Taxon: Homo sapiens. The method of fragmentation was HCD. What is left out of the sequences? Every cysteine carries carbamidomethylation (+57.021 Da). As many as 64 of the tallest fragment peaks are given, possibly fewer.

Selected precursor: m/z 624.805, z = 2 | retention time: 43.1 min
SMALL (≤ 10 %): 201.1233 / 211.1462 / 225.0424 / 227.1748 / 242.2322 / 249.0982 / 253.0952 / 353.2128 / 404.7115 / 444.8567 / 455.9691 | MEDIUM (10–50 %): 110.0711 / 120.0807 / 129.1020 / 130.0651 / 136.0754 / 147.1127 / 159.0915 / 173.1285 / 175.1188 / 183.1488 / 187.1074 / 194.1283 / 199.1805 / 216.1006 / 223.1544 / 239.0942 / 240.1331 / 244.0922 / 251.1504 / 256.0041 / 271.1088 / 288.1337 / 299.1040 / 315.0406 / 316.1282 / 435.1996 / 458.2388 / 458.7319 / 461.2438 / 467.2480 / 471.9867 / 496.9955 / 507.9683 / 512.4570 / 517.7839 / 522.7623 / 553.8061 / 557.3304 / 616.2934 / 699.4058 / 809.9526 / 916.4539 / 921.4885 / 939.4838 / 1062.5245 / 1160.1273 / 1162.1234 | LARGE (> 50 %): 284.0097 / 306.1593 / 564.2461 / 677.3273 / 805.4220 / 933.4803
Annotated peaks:
- y5, 677.3273
- y2, 306.1593
- y7, 933.4803
- y6, 805.4220
- y4, 564.2461
- p-NH3++, 616.2934
- W immonium, 159.0915
- y8, 1062.5245
- y7-NH3++, 458.7319
- b2, 316.1282
- y7-H2O++, 458.2388
- y3, 435.1996
- y1, 175.1188
- y7-NH3, 916.4539
- y8-H2O++, 522.7623
- y7++, 467.2480
- a2, 288.1337
Leading candidate: WEQKLEEMR, 0.99
Elemental formula: C54H85N15O17S; Calculated mass: 1247.5969 Da; Intensity explained: 47%; Measured neutral mass: 1247.595 Da; Order not fixed by the main ion series: none